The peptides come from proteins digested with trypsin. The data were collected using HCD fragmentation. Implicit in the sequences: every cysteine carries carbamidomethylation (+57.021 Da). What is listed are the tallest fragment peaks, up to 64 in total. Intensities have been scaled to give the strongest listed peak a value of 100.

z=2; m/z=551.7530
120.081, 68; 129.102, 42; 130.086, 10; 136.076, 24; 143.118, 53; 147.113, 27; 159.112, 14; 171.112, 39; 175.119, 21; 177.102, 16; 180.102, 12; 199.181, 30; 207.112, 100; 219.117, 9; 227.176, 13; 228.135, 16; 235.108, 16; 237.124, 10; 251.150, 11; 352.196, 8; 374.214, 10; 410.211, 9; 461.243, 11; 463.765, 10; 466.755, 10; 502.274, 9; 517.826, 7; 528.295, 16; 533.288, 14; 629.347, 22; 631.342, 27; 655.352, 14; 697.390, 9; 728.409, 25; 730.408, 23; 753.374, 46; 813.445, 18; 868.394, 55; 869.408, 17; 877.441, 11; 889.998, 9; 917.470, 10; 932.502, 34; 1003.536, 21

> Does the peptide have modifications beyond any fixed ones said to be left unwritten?
No.

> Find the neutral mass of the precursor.
Taking the proton mass 1.00728 off the m/z and then multiplying by 2 gives 1101.491 Da.

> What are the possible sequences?
SFDGYMNIR 95%

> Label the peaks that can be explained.
a2 207.112
imm F 120.081
y7 868.394
y6 753.374
imm Y 136.076
y1 175.119
b2 235.108
y4 533.288
Probably co-isolated: VAGFVTHLMK (2+, m/z 551.81): y1 147.113, b2 171.112, b3 228.135, y4 528.295, y5 629.347, y6 728.409, y8 932.502, y9 1003.536